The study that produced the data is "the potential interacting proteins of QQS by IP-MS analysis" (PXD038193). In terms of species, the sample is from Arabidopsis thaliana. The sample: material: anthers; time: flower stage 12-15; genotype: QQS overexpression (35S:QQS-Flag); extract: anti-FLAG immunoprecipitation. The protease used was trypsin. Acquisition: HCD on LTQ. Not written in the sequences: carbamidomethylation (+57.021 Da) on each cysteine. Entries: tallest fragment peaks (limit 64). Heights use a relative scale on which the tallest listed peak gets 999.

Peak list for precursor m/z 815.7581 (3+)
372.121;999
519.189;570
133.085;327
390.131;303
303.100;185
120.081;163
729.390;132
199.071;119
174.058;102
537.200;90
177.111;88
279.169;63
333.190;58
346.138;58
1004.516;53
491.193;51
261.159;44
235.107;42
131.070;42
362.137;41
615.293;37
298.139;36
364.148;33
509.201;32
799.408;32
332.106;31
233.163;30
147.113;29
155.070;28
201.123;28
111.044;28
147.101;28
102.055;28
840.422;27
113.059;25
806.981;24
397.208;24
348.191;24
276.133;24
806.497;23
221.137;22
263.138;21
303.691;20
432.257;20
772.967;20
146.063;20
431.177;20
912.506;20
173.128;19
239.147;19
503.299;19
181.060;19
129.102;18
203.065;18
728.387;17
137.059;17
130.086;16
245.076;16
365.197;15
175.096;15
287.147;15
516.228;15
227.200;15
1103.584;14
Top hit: VTDADIIALVSDEVFQPEAVWK
How sure: 0.65
Runners-up: VTDADLIALVSDEVFQPEAVWK 0.35
Mass alone cannot separate the I and L versions.
Measured neutral mass: 2444.252 Da
Assignments, taking the likeliest candidate: Imm-F 120.081, y6 729.390, y2 333.190, y8 1004.516, b6 615.293, b3-H2O 298.139, b8 799.408, y1 147.113, b2 201.123, Imm-E 102.055, y7-NH3 840.422, y3 432.257, b9 912.506, a2 173.128, y4 503.299, y1-H2O 129.102, b7 728.387, y1-NH3 130.086, y6++ 365.197, y9 1103.584